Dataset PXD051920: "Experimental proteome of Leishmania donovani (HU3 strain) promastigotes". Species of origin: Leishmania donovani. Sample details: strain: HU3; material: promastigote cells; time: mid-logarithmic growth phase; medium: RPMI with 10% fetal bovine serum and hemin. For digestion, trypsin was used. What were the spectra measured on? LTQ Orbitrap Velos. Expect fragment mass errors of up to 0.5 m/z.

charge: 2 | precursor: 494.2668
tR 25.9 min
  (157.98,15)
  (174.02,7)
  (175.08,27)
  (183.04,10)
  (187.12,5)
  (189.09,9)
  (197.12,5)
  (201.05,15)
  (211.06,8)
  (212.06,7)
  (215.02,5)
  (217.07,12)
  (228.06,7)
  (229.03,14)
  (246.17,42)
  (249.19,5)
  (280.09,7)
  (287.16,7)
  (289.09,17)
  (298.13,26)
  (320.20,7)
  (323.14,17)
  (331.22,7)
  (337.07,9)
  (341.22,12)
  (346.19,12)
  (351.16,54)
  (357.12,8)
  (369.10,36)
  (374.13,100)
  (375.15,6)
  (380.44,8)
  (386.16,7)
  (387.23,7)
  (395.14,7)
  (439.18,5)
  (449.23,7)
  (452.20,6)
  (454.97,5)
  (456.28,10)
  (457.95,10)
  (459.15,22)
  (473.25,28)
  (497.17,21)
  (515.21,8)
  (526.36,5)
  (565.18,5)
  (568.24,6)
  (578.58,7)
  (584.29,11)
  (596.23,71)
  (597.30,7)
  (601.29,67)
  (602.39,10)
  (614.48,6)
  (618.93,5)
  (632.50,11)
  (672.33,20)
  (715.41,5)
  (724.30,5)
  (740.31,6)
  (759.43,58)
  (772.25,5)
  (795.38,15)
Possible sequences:
  EVSAQVQAR [firm, 99%]
Mods: none
Calculated mass: 986.5145 Da
Precursor error: +4.6 ppm
Intensity explained: 62%
Bond coverage: 7 of 8
Neutral mass: 986.519 Da
Peak assignments: y1-NH3 = 157.98, y1 = 175.08, a2 = 201.05, b2-H2O = 211.06, y2-H2O = 228.06, b2 = 229.03, y2 = 246.17, b3-H2O = 298.13, y3-NH3 = 357.12, b4-H2O = 369.10, y3 = 374.13, y3 isotope = 375.15, y4 = 473.25, b5-H2O = 497.17, b5 = 515.21, y5-NH3 = 584.29, b6-H2O = 596.23, y5 = 601.29, y5 isotope = 602.39, y6 = 672.33, b7-H2O = 724.30, y7 = 759.43, b8-H2O = 795.38